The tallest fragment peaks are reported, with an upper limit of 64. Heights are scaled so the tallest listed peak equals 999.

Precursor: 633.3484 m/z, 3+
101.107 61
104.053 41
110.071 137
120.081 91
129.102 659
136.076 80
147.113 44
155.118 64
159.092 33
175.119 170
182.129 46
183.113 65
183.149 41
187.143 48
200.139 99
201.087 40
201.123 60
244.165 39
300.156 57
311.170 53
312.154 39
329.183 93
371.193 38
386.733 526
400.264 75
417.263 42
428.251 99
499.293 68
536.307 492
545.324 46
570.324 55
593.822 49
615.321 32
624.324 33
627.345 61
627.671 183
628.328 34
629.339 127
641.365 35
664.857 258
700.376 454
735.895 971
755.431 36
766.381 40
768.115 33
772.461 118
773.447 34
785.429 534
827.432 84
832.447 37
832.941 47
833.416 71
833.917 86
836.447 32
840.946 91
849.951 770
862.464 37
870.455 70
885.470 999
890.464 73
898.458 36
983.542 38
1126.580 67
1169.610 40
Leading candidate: KAEVAAAADALDARAWLR
Certainty: almost certain, 99%
Next best: none found
Mods: none
Elemental formula: C83H136N26O25
Calculated mass: 1897.0170 Da
Precursor mass error: +3.4 ppm
Intensity explained: 78%
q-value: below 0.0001
Protein's organism: Akkermansia muciniphila
Stretches of unproven order: L11-D12, A13-R14, A15-L17
Annotated peaks:
* 101.107 = a1
* 159.092 = immonium W
* 175.119 = y1
* 182.129 = b2-18
* 183.113 = b2-17
* 200.139 = b2
* 201.087 = int AE
* 300.156 = int AEV
* 311.170 = b3-18
* 312.154 = b3-17
* 329.183 = b3
* 371.193 = int AEVA
* 386.733 = y6^2
* 428.251 = b4
* 499.293 = b5
* 536.307 = y9^2
* 545.324 = y4
* 570.324 = b6
* 593.822 = y10^2
* 627.345 = prec-18^3
* 627.671 = prec-17^3
* 629.339 = y11^2
* 641.365 = b7
* 664.857 = y12^2
* 700.376 = y13^2
* 735.895 = y14^2
* 755.431 = y6-17
* 772.461 = y6
* 785.429 = y15^2
* 827.432 = b9
* 840.946 = y16-18^2
* 849.951 = y16^2
* 862.464 = b17^2
* 870.455 = y7-17
* 885.470 = y17^2
* 898.458 = b10
* 983.542 = y8-17
* 1126.580 = b12
* 1169.610 = y10-17

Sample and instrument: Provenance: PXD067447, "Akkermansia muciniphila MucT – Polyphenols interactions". Material from Akkermansia muciniphila ATCC BAA-835 was analysed. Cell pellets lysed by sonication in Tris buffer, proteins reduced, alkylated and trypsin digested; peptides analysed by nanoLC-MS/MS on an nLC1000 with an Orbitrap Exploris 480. Protease: trypsin. Instrument: Orbitrap Exploris 480, HCD.